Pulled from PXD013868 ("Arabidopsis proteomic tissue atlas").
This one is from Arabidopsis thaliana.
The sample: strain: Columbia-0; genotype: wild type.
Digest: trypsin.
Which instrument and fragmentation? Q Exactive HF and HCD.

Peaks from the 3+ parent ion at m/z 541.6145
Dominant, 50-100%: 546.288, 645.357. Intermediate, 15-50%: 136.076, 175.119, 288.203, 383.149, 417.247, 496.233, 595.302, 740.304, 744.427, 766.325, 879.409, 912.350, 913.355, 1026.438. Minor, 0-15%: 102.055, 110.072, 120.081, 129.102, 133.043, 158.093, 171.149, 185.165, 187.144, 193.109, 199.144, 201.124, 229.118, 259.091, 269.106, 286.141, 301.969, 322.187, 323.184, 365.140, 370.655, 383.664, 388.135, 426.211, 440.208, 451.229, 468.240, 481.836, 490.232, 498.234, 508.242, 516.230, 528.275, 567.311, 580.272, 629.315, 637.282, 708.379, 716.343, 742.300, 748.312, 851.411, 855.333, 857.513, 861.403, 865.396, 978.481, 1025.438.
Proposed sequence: YSKEEEIVVEELR
Confidence in the match: 0.99
Error: +1.1 ppm | Intensity explained: 55% | Bonds covered: 9 of 12 | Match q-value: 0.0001 | Observed mass: 1621.822 Da | Residues the ladder does not order: Y1-E4
Ion assignments: y5+ at 645.357 | y4+ at 546.288 | b6+ at 766.325 | y6+ at 744.427 | b7+ at 879.409 | y2+ at 288.203 | y3+ at 417.247 | y1+ at 175.119 | imm Y at 136.076 | internal VV-CO at 171.149 | b8+ at 978.481 | y5++ at 323.184 | b6-H2O+ at 748.312 | imm E at 102.055 | internal VE at 229.118 | b7-H2O+ at 861.403 | internal VE-CO at 201.124 | y4-H2O+ at 528.275 | b5+ at 637.282 | internal EE at 259.091 | b4+ at 508.242 | b6++ at 383.664 | internal VV at 199.144 | internal KEEE at 516.230 | b12-NH3++ at 716.343 | b4-H2O+ at 490.232 | y1-NH3+ at 158.093 | y7+ at 857.513 | internal EEE at 388.135 | b7++ at 440.208 | a7+ at 851.411
Looks chimeric with: HMNLVLGDC[Carbamidomethyl]EEFR, 3+, precursor 540.58. Ions: b2+ at 269.106 | y2+ at 322.187 | b3+ at 383.149 | y3+ at 451.229 | b4+ at 496.233 | y4+ at 580.272 | b5+ at 595.302 | y5+ at 740.304 | y6+ at 855.333 | y7+ at 912.350 | y8+ at 1025.438